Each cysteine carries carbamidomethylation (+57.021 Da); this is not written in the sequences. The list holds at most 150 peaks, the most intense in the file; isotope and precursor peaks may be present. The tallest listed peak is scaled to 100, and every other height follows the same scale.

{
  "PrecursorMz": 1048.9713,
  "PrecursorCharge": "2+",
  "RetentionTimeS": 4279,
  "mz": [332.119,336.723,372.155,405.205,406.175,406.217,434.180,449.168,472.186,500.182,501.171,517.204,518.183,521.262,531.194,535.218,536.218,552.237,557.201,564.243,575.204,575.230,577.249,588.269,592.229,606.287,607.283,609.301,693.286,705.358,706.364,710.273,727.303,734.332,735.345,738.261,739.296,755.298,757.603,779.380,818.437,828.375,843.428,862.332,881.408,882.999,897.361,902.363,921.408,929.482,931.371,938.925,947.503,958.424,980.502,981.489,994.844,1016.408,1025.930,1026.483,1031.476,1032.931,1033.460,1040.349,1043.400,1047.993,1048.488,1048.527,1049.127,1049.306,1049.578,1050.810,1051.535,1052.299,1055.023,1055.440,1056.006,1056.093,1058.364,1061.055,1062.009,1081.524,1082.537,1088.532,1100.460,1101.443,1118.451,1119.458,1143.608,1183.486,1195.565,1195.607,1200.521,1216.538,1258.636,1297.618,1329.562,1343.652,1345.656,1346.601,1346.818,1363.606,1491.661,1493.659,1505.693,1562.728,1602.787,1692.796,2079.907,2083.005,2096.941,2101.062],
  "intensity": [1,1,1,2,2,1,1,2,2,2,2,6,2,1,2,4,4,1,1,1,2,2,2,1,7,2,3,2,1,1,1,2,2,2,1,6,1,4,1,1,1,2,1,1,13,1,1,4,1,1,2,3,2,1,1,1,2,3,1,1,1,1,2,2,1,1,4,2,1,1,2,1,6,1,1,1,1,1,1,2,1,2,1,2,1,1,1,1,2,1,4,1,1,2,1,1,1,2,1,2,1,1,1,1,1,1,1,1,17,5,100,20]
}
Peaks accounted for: y3 +TER (405.205); y5 +NS (606.287); y6 +Q (734.332); y7 +F (881.408); y9 +TV (1081.524); y10 +N (1195.565); y12 +YF (1505.693); y13 +G (1562.728); y16 2+ +NAE (938.925); b4 (406.175); b5 +E (535.218); b6 +G (592.229); b7 +Y (755.298); b8 +F (902.363); b9 +N (1016.408); b11 +TV (1216.538); b12 +F (1363.606); b13 +Q (1491.661); y5-H2O (588.269); b5-H2O (517.204); b5-NH3 (518.183); b6-NH3 (575.204); b7-NH3 (738.261); a6 (564.243); a7 (727.303)
Peptide candidates:
1. GYNAEGYFNTVFQNSTER (very high)
Modifications: none; Calculated monoisotopic mass: 2095.9235 Da; Mass error: +2.1 ppm; Explained intensity: 23%; Species: Flavobacterium johnsoniae; Observed mass: 2095.928 Da; Order not fixed by the main ion series: G1-Y2, N3-A4, T10-V11, N14-S15, T16-R18

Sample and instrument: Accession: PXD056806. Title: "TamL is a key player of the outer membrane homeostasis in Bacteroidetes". Species sampled: Flavobacterium johnsoniae. Outer membrane or OMV proteins digested by FASP with trypsin; nanoLC (C18 Aurora 25 cm, 60 min gradient) on timsTOF Pro with DDA-PASEF. Digestion was done with trypsin. The mass spectrometer used for acquisition was timsTOF Pro.